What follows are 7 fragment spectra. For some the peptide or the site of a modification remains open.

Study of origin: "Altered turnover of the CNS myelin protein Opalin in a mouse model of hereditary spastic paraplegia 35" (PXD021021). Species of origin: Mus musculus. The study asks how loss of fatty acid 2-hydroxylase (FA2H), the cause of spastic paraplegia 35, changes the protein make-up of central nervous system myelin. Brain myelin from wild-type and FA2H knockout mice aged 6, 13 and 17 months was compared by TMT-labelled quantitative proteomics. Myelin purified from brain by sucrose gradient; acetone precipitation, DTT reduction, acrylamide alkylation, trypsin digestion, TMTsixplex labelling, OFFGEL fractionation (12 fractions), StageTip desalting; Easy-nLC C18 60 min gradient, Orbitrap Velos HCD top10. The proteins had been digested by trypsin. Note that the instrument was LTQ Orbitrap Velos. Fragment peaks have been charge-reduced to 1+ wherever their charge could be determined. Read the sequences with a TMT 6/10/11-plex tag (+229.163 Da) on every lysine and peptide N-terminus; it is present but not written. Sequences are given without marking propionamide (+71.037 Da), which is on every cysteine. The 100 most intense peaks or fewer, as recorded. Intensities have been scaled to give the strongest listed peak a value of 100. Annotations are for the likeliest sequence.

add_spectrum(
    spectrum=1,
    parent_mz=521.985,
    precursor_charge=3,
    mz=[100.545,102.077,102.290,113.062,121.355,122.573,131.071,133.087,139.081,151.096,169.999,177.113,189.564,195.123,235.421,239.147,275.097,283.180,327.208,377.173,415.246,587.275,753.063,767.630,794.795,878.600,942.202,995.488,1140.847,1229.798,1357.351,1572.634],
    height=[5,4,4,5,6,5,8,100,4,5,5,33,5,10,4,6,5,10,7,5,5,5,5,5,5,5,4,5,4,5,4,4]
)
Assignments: nothing assigned
Top candidate: no reliable match
Measured neutral mass: 1562.933 Da

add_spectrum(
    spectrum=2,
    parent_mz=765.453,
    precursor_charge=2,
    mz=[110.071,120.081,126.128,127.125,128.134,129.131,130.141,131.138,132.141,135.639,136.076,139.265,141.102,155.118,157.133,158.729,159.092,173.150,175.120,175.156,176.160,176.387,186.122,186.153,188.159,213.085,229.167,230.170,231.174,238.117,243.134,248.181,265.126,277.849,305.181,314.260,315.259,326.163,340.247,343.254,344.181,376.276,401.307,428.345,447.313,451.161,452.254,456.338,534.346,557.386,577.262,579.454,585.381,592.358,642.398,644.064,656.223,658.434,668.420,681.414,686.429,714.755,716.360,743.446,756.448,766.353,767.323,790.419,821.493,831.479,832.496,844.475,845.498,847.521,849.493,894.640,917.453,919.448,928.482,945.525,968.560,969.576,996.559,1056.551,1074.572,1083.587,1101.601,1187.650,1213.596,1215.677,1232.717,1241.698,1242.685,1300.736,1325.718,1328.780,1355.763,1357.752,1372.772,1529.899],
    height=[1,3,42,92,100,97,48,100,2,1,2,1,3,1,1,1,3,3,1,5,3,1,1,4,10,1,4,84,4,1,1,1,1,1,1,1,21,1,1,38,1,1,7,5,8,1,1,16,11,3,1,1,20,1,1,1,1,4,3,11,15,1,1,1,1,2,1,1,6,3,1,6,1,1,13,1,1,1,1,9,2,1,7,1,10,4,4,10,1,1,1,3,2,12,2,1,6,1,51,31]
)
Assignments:
175.120 y1
686.429 y5
945.525 y7
1074.572 y8
1187.650 y9
343.254 b1
456.338 b2
585.381 b3
844.475 b5
1242.685 b8
668.420 y5-H2O
1056.551 y8-H2O
315.259 a1
428.345 a2
557.386 a3
756.448 precursor-H2O 2+
1529.899 precursor
230.170 intact tag
126.128 reporter
127.125 reporter
128.134 reporter
129.131 reporter
130.141 reporter
131.138 reporter
132.141 reporter iso1
231.174 intact tag iso1
Top candidate: IIEMQRLEIR
ID confidence: 0.40
Measured neutral mass: 1528.891 Da

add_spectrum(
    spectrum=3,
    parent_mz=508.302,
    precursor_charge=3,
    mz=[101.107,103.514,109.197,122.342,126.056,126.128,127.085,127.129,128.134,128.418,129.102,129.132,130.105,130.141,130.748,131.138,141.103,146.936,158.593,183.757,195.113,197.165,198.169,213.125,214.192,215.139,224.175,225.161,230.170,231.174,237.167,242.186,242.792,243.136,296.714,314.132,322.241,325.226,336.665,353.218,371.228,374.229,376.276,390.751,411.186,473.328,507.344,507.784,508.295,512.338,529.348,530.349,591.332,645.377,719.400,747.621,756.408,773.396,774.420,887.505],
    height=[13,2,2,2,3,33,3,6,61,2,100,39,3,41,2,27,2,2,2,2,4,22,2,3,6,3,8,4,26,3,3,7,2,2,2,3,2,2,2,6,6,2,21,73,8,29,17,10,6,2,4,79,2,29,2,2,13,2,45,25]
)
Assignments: nothing assigned
Top candidate: unknown
Measured neutral mass: 1521.884 Da

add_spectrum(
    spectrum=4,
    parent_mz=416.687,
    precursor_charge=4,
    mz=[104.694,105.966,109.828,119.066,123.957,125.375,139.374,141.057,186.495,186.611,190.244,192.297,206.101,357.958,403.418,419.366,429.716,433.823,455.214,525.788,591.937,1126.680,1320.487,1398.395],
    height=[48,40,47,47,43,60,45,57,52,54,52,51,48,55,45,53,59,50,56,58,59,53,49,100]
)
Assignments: nothing assigned
Top candidate: unassigned
Measured neutral mass: 1662.719 Da

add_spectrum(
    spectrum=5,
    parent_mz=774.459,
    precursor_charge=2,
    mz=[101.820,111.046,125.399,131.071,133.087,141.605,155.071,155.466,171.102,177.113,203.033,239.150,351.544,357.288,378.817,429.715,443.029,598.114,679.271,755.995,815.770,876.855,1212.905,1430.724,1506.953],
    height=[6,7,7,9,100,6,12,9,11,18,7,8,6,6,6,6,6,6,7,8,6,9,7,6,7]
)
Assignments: nothing assigned
Top candidate: unassigned
Measured neutral mass: 1546.903 Da

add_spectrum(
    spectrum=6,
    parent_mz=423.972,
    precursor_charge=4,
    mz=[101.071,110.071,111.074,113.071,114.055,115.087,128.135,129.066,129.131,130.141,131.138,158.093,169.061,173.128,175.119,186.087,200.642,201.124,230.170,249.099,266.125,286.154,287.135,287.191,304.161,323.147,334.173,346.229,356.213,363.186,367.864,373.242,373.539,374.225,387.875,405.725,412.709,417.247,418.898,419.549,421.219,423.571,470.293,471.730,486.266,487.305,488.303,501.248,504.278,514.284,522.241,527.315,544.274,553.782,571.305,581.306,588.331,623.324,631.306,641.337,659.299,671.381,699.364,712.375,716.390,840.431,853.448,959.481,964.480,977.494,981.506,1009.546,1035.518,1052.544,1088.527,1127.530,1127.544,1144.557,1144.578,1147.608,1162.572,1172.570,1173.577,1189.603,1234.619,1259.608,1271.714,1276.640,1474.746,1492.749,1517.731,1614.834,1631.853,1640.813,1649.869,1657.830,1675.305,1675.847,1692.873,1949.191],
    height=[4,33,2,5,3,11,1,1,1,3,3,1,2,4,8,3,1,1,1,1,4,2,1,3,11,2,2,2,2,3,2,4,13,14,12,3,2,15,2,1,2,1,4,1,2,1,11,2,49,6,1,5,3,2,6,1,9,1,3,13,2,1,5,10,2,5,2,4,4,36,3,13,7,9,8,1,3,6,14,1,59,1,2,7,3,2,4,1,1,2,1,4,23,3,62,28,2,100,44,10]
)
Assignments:
175.119 y1
304.161 y2
417.247 y3
504.278 y4
1162.572 y10
1189.603 b9
1276.640 b10
158.093 y1-NH3
286.154 y2-H2O
287.135 y2-NH3
486.266 y4-H2O
1144.557 y10-H2O
1172.570 b9-NH3
1259.608 b10-NH3
1692.873 precursor
230.170 intact tag
128.135 reporter
129.131 reporter
130.141 reporter
131.138 reporter
1173.577 b9-NH3 iso1
Top candidate: MGLERMGANSLER
ID confidence: 0.50
Measured neutral mass: 1691.859 Da

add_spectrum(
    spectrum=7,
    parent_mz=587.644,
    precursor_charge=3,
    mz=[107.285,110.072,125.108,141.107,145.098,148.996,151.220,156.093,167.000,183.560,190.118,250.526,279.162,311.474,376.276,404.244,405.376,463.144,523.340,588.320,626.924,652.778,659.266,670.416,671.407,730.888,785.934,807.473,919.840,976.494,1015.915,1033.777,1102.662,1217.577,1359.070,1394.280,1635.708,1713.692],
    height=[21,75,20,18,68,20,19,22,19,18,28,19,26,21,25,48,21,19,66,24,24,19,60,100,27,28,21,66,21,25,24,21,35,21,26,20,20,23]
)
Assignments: nothing assigned
Top candidate: no peptide assigned
Measured neutral mass: 1759.910 Da